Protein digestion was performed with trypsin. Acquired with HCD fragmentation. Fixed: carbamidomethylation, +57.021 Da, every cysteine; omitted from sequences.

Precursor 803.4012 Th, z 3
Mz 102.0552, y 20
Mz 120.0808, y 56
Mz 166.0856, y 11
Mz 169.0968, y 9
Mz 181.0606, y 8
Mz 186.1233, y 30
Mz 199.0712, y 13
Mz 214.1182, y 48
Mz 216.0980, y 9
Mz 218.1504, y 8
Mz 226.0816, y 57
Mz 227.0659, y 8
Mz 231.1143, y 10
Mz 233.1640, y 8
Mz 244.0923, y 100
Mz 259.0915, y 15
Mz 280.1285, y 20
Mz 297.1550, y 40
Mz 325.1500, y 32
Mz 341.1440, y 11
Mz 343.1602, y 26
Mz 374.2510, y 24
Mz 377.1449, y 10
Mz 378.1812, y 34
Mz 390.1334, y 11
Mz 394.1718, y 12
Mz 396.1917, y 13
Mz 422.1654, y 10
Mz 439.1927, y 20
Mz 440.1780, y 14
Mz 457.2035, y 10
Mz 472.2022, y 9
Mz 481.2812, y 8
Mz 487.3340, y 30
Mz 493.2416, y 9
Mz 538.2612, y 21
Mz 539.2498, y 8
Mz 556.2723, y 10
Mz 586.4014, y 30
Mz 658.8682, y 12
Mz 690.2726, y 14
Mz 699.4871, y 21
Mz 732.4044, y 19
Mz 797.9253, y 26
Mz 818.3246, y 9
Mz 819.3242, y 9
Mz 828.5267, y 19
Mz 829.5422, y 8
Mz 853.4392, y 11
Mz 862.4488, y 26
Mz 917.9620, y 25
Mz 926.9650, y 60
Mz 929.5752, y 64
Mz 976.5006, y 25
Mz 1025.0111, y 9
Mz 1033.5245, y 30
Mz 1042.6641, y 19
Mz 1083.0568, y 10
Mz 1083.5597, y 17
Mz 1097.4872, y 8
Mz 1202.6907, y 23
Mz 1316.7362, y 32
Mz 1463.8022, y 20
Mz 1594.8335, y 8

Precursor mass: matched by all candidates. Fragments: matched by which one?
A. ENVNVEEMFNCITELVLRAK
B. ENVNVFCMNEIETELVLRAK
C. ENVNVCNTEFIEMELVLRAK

Result: A, ENVNVEEMFNCITELVLRAK. A count of matched b and y ions gives 24 for A, 16 for B and 14 for C.

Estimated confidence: very high, 99%
Peak identities:
244.0923 b2
929.5752 y8
926.9650 y15 2+
226.0816 b2-H2O
120.0808 imm F
214.1182 int. NV
1316.7362 y11
325.1500 b3-H2O
186.1233 int. NV-CO
1033.5245 y17 2+
487.3340 y4
586.4014 y5
343.1602 b3
797.9253 y13 2+
862.4488 y14 2+
917.9620 y15-H2O 2+
976.5006 y16 2+
374.2510 y3
1202.6907 y10
538.2612 b5-H2O
699.4871 y6
102.0552 a1
439.1927 b4-H2O
1463.8022 y12
732.4044 y12 2+
1042.6641 y9
828.5267 y7
1083.5597 y18 2+ 13C
259.0915 int. EE
440.1780 b4-NH3
658.8682 y11 2+
853.4392 y14-H2O 2+
390.1334 int. EEM
556.2723 b5
457.2035 b4
1083.0568 y18 2+
1025.0111 y17-NH3 2+
472.2022 int. NVEE
216.0980 a2
1594.8335 y13
218.1504 y2
539.2498 b5-NH3
227.0659 b2-NH3